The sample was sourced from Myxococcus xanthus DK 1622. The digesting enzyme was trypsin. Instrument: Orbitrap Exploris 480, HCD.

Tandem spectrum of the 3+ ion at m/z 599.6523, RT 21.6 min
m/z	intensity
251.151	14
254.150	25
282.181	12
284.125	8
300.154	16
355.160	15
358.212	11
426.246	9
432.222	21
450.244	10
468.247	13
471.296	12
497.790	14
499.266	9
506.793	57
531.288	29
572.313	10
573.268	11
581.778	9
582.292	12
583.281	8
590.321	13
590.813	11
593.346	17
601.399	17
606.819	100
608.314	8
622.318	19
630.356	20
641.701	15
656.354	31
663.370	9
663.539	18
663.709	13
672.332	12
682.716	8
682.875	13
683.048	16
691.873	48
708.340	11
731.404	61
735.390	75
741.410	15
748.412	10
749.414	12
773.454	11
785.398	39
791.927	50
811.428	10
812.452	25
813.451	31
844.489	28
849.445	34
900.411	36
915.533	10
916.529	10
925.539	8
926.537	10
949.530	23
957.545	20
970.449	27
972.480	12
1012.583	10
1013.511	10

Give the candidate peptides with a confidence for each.
VDLSAVPEAERPSALSR (prob. 99%)

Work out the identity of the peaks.
606.819: y11^2, 735.390: y14^2, 791.927: y15^2, 691.873: y13^2, 849.445: y16^2, 656.354: y12^2, 630.356: y6, 682.875: y13-H2O^2, 468.247: b5-H2O, 358.212: y3-NH3, 811.428: b8, 583.281: int PEAER